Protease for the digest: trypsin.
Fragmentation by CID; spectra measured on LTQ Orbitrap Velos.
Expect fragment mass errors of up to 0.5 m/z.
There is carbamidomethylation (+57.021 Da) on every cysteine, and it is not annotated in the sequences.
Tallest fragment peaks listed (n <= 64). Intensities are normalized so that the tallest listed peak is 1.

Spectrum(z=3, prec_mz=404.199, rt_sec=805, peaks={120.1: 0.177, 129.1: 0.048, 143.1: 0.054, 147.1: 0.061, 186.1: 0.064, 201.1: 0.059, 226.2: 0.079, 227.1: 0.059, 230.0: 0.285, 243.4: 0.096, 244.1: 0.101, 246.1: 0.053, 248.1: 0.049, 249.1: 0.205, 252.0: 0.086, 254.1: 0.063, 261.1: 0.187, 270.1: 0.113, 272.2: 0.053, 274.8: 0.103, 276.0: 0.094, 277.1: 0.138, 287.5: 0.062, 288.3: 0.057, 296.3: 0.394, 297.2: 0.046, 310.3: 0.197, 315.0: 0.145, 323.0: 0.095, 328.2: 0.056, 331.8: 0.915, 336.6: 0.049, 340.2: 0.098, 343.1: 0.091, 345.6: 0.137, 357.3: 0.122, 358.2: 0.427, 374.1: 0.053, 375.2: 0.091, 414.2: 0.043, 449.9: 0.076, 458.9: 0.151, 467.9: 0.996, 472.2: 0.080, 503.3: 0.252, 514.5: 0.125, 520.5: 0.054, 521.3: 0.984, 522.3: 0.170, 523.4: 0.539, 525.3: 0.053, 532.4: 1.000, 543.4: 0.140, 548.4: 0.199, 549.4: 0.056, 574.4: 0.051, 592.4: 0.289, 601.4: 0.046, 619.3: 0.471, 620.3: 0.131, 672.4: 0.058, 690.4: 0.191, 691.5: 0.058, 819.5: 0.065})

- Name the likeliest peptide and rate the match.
  1. FLDNEANM[+15.9949]IK (prob. 98%)

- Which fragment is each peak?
  y1 (147.1), y4 (521.3), y5 (592.4), y9++ (532.4), b5 (619.3), b5++ (310.3), b6 (690.4), b6++ (345.6), y4-H2O (503.3), b3-H2O (358.2), b4-H2O (472.2), b5-H2O (601.4), b6-H2O++ (336.6), immonium F (120.1), y4 isotope (522.3), b5 isotope (620.3), b6 isotope (691.5)

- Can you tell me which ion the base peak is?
  Identity of m/z 532.4: y9++ - the last 9 residues (LDNEANMIK), charge 2+.